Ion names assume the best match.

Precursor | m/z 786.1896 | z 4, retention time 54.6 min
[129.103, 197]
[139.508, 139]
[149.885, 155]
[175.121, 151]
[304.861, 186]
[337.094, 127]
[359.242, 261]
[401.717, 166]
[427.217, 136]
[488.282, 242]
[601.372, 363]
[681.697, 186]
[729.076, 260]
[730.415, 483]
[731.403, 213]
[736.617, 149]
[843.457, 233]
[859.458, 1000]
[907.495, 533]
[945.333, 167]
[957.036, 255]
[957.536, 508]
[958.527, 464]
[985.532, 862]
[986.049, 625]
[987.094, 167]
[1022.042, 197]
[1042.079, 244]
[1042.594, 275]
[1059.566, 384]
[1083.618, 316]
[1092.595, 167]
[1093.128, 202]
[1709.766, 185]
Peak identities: 175.121 y1+, 359.242 y3+, 488.282 y4+, 601.372 y5+, 730.415 y6+, 859.458 y7+, 907.495 b16++, 957.036 b17++, 957.536 b17++ iso1, 958.527 y8+, 985.532 b18++, 1042.079 b19++, 1059.566 y9+, 1083.618 b20-H2O++, 1092.595 b20++
Peptide candidates:
1. LTFFKPAGVPLRDLEEVGLTVEELEAIR (prob. 90%)
PTMs: none
Formula: C144H233N35O43
Calculated monoisotopic mass: 3140.7122 Da
Precursor error: +5.5 ppm
Intensity explained: 61%
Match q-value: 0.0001
Measured neutral mass: 3140.729 Da

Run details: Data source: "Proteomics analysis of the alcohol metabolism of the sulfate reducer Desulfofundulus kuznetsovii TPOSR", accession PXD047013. Organism: Desulfofundulus sp. TPOSR. Sample details: strain: TPOSR (DSM 110707); genome: GCF_011393055.1; material: cells; treatment: lactate (20 mM) as electron donor; time: mid-exponential phase. Protein cleavage by trypsin. Instrument: Orbitrap Exploris 480 (fragmentation by HCD).